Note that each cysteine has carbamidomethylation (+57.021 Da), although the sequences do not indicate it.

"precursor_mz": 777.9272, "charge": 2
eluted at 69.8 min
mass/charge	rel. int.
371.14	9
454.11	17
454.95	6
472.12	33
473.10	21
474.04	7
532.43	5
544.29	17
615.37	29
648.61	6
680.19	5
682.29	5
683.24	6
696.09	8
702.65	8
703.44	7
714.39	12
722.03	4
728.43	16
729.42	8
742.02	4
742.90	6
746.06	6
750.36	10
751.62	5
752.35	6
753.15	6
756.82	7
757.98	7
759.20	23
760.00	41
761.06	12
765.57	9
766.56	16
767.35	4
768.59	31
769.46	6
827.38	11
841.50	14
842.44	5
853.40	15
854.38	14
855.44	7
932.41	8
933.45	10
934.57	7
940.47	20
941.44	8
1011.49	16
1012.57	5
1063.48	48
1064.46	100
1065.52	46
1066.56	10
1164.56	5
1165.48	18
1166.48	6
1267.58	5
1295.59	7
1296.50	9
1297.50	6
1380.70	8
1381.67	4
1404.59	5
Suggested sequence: AEDLDAVLLAQQLR, 99%
Modified residues: none
Monoisotopic mass: 1553.8413 Da
Bond coverage: 6 of 13
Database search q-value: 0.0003
Neutral mass: 1553.840 Da
Residues whose order the peaks leave open: A1-V7
Peak labels:
ion	m/z
y5	615.37
y6	728.43
y7	841.50
b7	714.39
b8	827.38
b9	940.47
b10	1011.49
b12	1267.58
b13	1380.70
y4 or b5	544.29
precursor-18^2	768.59
y6+i	729.42
y7+i	842.44
b9+i	941.44
b10+i	1012.57
b13+i	1381.67

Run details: Proteins were proteolysed with trypsin. The fragments were produced by CID. Fragment masses are of low resolution, good to about 0.5 m/z.